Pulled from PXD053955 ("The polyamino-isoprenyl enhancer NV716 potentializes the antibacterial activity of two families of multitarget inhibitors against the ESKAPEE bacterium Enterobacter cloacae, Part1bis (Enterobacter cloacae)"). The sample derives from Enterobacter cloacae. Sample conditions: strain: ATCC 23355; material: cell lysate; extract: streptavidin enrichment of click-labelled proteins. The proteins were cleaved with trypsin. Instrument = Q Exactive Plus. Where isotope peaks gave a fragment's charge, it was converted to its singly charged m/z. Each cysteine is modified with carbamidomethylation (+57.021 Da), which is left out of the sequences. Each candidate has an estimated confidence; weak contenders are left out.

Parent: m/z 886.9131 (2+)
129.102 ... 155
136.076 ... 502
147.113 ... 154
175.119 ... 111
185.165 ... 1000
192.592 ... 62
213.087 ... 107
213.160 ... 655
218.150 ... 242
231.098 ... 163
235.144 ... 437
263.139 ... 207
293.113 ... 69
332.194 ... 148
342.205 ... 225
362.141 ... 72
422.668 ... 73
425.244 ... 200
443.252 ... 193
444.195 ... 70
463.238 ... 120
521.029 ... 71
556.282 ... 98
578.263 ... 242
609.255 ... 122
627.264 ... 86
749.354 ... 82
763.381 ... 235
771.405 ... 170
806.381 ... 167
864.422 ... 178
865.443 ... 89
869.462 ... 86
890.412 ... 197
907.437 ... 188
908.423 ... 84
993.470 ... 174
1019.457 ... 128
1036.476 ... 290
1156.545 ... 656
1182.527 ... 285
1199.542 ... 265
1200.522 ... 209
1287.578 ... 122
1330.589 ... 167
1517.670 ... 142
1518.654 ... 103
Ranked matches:
1. VIETMYETGK[+43.0058]DMNAK	strong, 90%
Modifications: carbamylation on K10 | Chemical formula: C74H121N19O27S2 | Theoretical neutral mass: 1771.8121 Da | Precursor error: -0.2 ppm | Bonds covered: 13 of 14 | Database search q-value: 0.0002 | Precursor neutral mass: 1771.812 Da | Residues the ladder does not order: V1-I2
Interpreted peaks: y1-H2O = 129.102, immonium Y = 136.076, y1 = 147.113, a2 = 185.165, internal-ET-H2O = 213.087, b2 = 213.160, y2 = 218.150, internal-ET = 231.098, internal-YE = 293.113, y3 = 332.194, b3 = 342.205, internal-ETM = 362.141, b4-H2O = 425.244, b4 = 443.252, y4 = 463.238, b5-H2O = 556.282, y5 = 578.263, y6 = 749.354, y7 = 806.381, y8-NH3 = 890.412, y8 = 907.437, y9-NH3 = 1019.457, y9 = 1036.476, y10-NH3 = 1182.527, y10 = 1199.542, y11 = 1330.589